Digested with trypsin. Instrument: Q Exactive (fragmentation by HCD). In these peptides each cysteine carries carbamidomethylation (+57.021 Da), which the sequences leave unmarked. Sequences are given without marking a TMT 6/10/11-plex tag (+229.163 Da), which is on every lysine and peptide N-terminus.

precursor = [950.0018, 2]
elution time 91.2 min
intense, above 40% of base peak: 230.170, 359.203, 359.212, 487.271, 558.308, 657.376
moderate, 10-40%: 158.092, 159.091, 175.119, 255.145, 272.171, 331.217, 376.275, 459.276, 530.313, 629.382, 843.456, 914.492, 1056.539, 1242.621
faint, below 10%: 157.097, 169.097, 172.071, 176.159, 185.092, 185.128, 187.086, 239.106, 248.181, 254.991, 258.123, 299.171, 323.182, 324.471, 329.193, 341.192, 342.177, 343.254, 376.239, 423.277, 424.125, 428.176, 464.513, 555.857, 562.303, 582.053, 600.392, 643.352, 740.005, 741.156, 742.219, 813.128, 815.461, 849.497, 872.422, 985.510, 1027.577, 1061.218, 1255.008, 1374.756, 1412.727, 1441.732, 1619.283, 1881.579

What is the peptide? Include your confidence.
{"EQAVWALGNVAGDSPR": 0.99}

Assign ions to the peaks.
157.097: SP-CO internal | 158.092: y_1-NH3 | 159.091: imm(W) | 172.071: GN internal | 175.119: y_1 | 185.092: SP internal | 185.128: AL internal | 230.170: tag ion | 255.145: y_2-NH3 | 258.123: WA internal | 272.171: y_2 | 299.171: QAV internal | 331.217: a_1 | 341.192: y_3-H2O | 342.177: y_3-NH3 | 359.203: y_3 | 359.212: b_1 | 459.276: a_2 | 487.271: b_2 | 530.313: a_3 | 558.308: b_3 | 629.382: a_4 | 657.376: b_4 | 815.461: a_5 | 843.456: b_5 | 872.422: y_9 | 914.492: b_6 | 985.510: y_10 | 1027.577: b_7 | 1056.539: y_11 | 1242.621: y_12 | 1412.727: y_14

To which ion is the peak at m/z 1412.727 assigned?
Ion y_14 is the peak at m/z 1412.727: the last 14 residues (AVWALGNVAGDSPR), charge 1+.

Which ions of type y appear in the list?
y1, y2, y3, y9, y10, y11, y12 and y14.

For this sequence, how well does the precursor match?
Expected m/z 949.9997; deviation +2.2 ppm.